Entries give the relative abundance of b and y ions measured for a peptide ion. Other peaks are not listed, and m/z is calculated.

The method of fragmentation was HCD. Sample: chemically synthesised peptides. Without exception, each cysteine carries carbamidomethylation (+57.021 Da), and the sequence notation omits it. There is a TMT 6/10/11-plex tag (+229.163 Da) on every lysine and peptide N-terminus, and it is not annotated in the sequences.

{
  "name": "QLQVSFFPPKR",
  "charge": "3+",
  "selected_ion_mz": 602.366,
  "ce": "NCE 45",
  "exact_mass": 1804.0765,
  "peakList": [[120.081, 999, "immonium F"], [175.119, 370, "y1"], [315.218, 20, "y3^2"], [358.229, 759, "b1"], [363.745, 130, "y4^2"], [437.279, 40, "y5^2"], [471.313, 559, "b2"], [510.813, 20, "y6^2"], [532.377, 20, "y2"], [554.329, 100, "y7^2"], [599.371, 789, "b3"], [603.863, 20, "y8^2"], [629.430, 110, "y3"], [667.893, 20, "y9^2"], [698.440, 300, "b4"], [724.435, 30, "y10^2"], [726.482, 380, "y4"], [785.472, 380, "b5"], [815.990, 20, "b10^2"], [873.551, 120, "y5"], [932.540, 100, "b6"], [1020.619, 80, "y6"], [1079.609, 30, "b7"], [1107.651, 210, "y7"], [1176.661, 10, "b8"], [1206.720, 110, "y8"], [1273.714, 20, "b9"], [1334.778, 50, "y9"], [1447.862, 30, "y10"]]
}

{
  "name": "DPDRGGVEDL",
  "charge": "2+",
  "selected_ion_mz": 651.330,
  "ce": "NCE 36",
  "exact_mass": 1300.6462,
  "peakList": [[132.102, 60, "y1"], [247.129, 80, "y2"], [345.197, 999, "b1"], [376.171, 10, "y3"], [385.703, 20, "b5^2"], [414.214, 30, "b6^2"], [442.250, 10, "b2"], [463.748, 40, "b7^2"], [528.270, 240, "b8^2"], [557.277, 230, "b3"], [585.783, 729, "b9^2"], [745.384, 200, "y7"], [860.411, 10, "y8"], [957.464, 609, "y9"]]
}

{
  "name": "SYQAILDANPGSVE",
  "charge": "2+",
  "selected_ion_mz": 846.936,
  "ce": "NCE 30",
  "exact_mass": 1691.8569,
  "peakList": [[148.060, 80, "y1"], [247.129, 120, "y2"], [317.202, 30, "b1"], [334.161, 30, "y3"], [480.266, 40, "b2"], [488.235, 999, "y5"], [602.278, 30, "y6"], [608.324, 140, "b3"], [679.361, 440, "b4"], [792.445, 519, "b5"], [905.529, 260, "b6"], [1020.556, 340, "b7"], [1091.593, 310, "b8"], [1205.636, 609, "b9"]]
}

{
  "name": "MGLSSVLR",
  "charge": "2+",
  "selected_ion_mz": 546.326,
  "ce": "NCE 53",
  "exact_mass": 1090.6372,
  "peakList": [[175.119, 999, "y1"], [288.203, 90, "y2"], [361.211, 290, "b1"], [387.271, 40, "y3"], [418.232, 589, "b2"], [474.303, 40, "y4"], [531.316, 490, "b3"], [561.336, 40, "y5"], [618.348, 500, "b4"], [674.420, 30, "y6"], [705.380, 220, "b5"], [731.441, 40, "y7"]]
}

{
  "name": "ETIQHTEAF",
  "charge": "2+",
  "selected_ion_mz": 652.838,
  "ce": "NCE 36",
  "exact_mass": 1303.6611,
  "peakList": [[166.086, 40, "y1"], [237.123, 40, "y2"], [359.213, 50, "b1"], [419.735, 200, "b5^2"], [460.260, 180, "b2"], [470.258, 180, "b6^2"], [534.780, 130, "b7^2"], [570.298, 70, "b8^2"], [573.345, 340, "b3"], [604.273, 20, "y5"], [701.403, 999, "b4"], [838.462, 70, "b5"], [939.510, 10, "b6"]]
}

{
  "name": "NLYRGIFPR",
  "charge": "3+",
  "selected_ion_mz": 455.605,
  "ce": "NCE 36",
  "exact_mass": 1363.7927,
  "peakList": [[136.589, 10, "y2^2"], [175.119, 549, "y1"], [210.124, 50, "y3^2"], [272.172, 370, "y2"], [344.213, 739, "b1"], [373.227, 40, "y6^2"], [388.734, 280, "b4^2"], [417.245, 240, "b5^2"], [419.240, 470, "y3"], [454.759, 80, "y7^2"], [457.297, 999, "b2"], [473.787, 500, "b6^2"], [511.301, 150, "y8^2"], [532.324, 180, "y4"], [547.321, 559, "b7^2"], [589.346, 999, "y5"], [620.361, 320, "b3"], [745.447, 10, "y6"], [833.483, 20, "b5"], [908.510, 70, "y7"], [946.567, 40, "b6"]]
}